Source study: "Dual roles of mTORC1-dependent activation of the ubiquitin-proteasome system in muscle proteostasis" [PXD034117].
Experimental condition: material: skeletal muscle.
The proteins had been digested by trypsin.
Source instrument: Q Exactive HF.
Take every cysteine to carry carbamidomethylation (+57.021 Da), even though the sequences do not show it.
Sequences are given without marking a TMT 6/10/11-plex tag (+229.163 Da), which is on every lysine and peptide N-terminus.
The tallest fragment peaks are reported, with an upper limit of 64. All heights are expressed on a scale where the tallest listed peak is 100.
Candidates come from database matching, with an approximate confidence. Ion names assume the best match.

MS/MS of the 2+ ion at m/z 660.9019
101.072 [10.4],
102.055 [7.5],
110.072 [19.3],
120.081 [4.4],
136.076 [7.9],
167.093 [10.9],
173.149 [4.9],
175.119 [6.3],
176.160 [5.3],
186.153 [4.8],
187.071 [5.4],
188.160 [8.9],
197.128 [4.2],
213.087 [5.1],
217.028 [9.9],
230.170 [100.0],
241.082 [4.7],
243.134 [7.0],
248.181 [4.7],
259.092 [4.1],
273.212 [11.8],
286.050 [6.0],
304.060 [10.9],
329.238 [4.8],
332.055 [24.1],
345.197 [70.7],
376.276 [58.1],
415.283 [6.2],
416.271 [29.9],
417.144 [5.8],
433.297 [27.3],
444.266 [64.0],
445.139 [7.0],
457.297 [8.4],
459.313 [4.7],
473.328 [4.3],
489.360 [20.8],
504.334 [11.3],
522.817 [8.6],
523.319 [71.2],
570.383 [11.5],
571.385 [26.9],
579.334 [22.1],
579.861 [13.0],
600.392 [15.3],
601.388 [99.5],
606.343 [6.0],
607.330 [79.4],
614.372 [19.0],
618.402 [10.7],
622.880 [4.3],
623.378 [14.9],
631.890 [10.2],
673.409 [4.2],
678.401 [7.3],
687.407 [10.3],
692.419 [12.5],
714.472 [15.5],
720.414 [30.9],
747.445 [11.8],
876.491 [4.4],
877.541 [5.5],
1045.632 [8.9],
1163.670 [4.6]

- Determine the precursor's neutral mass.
  By the relation M = (m/z − 1.00728) × 2, M is 1319.789 Da.

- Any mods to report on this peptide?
  No modifications to list.

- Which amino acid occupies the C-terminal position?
  Lysine, written K.

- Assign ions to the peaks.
  * 376.28 = y1
* 433.30 = y2
* 504.33 = y3
* 601.39 = y4
* 714.47 = y5
* 877.54 = y6
* 345.20 = b1
* 444.27 = b2
* 607.33 = b3
* 720.41 = b4
* 416.27 = a2
* 579.33 = a3
* 692.42 = a4
* 136.08 = immonium Y
* 230.17 = cleaved tag

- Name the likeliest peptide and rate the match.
  1. DVYLPAGK (very high)

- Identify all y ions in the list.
  y1, y2, y3, y4, y5 and y6.

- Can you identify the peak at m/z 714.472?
  At m/z 714.472: y5, corresponding to the last 5 residues (LPAGK), charge 1+.

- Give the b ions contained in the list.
  b1, b2, b3 and b4.

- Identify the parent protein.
  Myogenesis-regulating glycosidase (Myorg, Q69ZQ1), residues 676 to 683.